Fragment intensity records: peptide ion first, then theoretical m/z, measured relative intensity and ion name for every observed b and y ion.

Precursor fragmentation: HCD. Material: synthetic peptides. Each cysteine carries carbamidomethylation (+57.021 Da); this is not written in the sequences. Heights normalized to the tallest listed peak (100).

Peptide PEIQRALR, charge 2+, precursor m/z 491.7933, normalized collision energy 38
> 175.119 100 [y1]
> 227.103 44 [b2]
> 288.203 8 [y2]
> 312.677 6 [b5^2]
> 359.240 9 [y3]
> 378.746 35 [y6^2]
> 443.267 7 [y7^2]
> 624.346 8 [b5]
> 695.383 7 [b6]
> 808.468 10 [b7]

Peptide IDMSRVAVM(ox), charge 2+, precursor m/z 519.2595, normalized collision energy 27
> 166.053 100 [y1]
> 229.118 35 [b2]
> 265.122 28 [y2]
> 336.159 3 [y3]
> 360.159 2 [b3]
> 387.202 5 [b7^2]
> 405.204 6 [y7^2]
> 435.227 1 [y4]
> 436.737 2 [b8^2]
> 591.328 5 [y5]
> 603.292 8 [b5]
> 678.360 29 [y6]
> 702.360 10 [b6]
> 773.397 42 [b7]
> 809.401 72 [y7]
> 872.466 86 [b8]
> 924.428 75 [y8]

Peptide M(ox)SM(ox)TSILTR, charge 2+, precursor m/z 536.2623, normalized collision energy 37
> 175.119 39 [y1]
> 235.075 32 [b2]
> 251.671 1 [y4^2]
> 276.167 29 [y2]
> 382.110 9 [b3]
> 389.251 70 [y3]
> 419.229 2 [y7^2]
> 502.335 48 [y4]
> 589.367 93 [y5]
> 690.414 100 [y6]
> 837.450 15 [y7]
> 924.482 13 [y8]

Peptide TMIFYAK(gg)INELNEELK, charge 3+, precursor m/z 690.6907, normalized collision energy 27
> 147.113 9 [y1]
> 233.095 100 [b2]
> 260.197 11 [y2]
> 346.180 29 [b3]
> 389.239 7 [y3]
> 493.248 6 [b4]
> 518.282 7 [y4]
> 632.325 25 [y5]
> 656.311 3 [b5]
> 672.362 26 [y10^2]
> 707.880 43 [y11^2]
> 727.348 2 [b6]
> 745.409 28 [y6]
> 789.412 60 [y12^2]
> 862.946 78 [y13^2]
> 874.452 21 [y7]
> 919.488 70 [y14^2]
> 969.486 5 [b7]
> 985.009 4 [y15^2]
> 988.495 61 [y8]
> 1082.570 4 [b8]
> 1101.579 44 [y9]
> 1343.717 11 [y10]
> 1414.754 10 [y11]
> 1577.817 2 [y12]

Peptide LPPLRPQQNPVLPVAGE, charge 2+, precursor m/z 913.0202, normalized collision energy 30
> 148.060 6 [y1]
> 205.082 5 [y2]
> 211.144 15 [b2]
> 276.119 16 [y3]
> 308.197 4 [b3]
> 375.187 3 [y4]
> 472.240 100 [y5]
> 522.801 20 [b9^2]
> 571.327 26 [b10^2]
> 577.382 11 [b5]
> 585.324 19 [y6]
> 620.862 52 [b11^2]
> 677.404 20 [b12^2]
> 725.930 5 [b13^2]
> 775.464 4 [b14^2]
> 856.478 4 [y16^2]
> 895.488 4 [y9]
> 1044.595 24 [b9]
> 1240.716 37 [b11]
> 1353.800 87 [b12]
> 1614.896 8 [y15]

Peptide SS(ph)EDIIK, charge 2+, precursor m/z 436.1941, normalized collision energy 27
> 147.113 100 [y1]
> 255.038 11 [b2]
> 260.197 52 [y2]
> 373.281 27 [y3]
> 488.308 56 [y4]
> 499.107 7 [b4]
> 617.350 35 [y5]
> 784.349 13 [y6]

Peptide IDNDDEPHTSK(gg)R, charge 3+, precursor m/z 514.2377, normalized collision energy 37
> 175.119 11 [y1]
> 229.118 12 [b2]
> 371.701 21 [y5^2]
> 417.257 3 [y2]
> 420.228 46 [y6^2]
> 484.749 4 [y7^2]
> 504.289 24 [y3]
> 542.263 10 [y8^2]
> 599.776 7 [y9^2]
> 605.337 57 [y4]
> 656.797 11 [y10^2]
> 714.311 19 [y11^2]
> 742.395 24 [y5]
> 839.448 100 [y6]
> 968.491 8 [y7]
> 1083.518 8 [y8]
> 1198.545 5 [y9]

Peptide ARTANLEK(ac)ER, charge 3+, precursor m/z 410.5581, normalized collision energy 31
> 175.119 23 [y1]
> 228.146 6 [b2]
> 237.637 4 [y3^2]
> 257.640 4 [b5^2]
> 304.162 23 [y2]
> 314.182 3 [b6^2]
> 329.193 8 [b3]
> 358.701 2 [y5^2]
> 400.230 21 [b4]
> 474.267 100 [y3]
> 514.273 100 [b5]
> 603.310 60 [y4]
> 627.357 23 [b6]
> 716.394 9 [y5]
> 756.400 9 [b7]